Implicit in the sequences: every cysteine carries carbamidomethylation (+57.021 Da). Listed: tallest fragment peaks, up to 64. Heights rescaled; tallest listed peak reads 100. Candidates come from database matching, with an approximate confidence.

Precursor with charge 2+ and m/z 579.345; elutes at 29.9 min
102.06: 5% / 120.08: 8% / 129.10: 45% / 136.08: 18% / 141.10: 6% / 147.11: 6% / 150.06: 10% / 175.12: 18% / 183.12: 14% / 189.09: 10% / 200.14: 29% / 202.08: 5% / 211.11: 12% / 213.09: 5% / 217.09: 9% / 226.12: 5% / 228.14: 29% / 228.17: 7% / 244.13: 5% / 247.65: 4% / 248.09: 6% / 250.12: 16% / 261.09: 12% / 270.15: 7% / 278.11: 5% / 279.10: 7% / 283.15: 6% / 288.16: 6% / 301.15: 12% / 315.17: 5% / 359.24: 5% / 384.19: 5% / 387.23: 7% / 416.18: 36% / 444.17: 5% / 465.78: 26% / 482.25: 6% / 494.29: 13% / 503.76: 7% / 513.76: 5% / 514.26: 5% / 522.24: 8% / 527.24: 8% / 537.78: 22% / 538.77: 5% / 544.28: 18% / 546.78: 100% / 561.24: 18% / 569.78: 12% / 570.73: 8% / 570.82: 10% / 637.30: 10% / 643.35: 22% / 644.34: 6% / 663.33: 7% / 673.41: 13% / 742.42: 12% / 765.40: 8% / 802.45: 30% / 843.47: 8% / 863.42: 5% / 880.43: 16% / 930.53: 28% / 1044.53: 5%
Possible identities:
  NLKENTVIAR | 99%
PTMs: none | Elemental formula: C49H88N16O16 | Explained intensity: 21% | Bonds covered: 4 of 9 | Protein's organism: Carnobacterium maltaromaticum | Observed mass: 1156.675 Da | Residues the ladder does not order: N1-L2, N5-A9
What each peak is:
- 175.12: y1
- 673.41: y6
- 802.45: y7
- 465.78: y8^2
- 228.14: b2
- 211.11: b2-NH3
- 200.14: a2
- 570.82: precursor-NH3^2
- 102.06: immonium E

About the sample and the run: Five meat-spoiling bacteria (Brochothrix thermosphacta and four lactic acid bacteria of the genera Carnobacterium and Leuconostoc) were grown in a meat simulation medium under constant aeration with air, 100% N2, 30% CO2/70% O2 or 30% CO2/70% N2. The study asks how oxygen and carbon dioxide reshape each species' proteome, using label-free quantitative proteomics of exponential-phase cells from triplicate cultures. Sample details: material: bacterial cells; medium: meat simulation medium; time: exponential growth phase. Proteolysis: trypsin. Setup: Q Exactive HF-X, HCD.